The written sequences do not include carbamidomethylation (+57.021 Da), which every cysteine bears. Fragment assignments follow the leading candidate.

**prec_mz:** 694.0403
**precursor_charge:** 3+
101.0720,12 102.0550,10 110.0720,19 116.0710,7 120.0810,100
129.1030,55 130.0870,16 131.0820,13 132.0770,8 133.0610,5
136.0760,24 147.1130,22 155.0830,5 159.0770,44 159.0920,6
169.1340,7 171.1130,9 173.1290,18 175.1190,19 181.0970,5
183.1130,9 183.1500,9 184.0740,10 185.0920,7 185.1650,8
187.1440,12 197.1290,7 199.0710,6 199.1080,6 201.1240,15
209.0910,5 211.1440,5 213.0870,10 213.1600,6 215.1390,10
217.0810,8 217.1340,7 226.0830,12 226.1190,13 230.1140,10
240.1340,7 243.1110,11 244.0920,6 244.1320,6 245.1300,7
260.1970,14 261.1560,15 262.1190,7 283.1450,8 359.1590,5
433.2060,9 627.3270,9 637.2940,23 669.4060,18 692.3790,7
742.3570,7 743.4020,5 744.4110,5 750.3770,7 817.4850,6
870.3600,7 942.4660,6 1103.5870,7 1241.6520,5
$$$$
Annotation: 175.1190 y1 +R | 627.3270 y5 | 742.3570 y6 +D | 942.4660 y8 +TV | 433.2060 int VDFA | 101.0720 imm(Q) | 102.0550 imm(E) | 120.0810 imm(F) | 136.0760 imm(Y)
Rank 1: KLQQLSELPTTVDFAAYR (confidence 60%)
Precursor neutral mass: 2079.099 Da

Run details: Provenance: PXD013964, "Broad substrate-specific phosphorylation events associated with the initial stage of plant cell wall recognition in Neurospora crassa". The sample material stems from Neurospora crassa. Recorded for this sample: strain: FGSC 2489; genotype: wild type; medium: Vogel's salts, pre-grown on 2% sucrose; treatment: D-galacturonic acid + L-rhamnose; dose: 1 mM each; time: 2 minute. Enzymatic digestion was performed using trypsin. Which instrument? Q Exactive.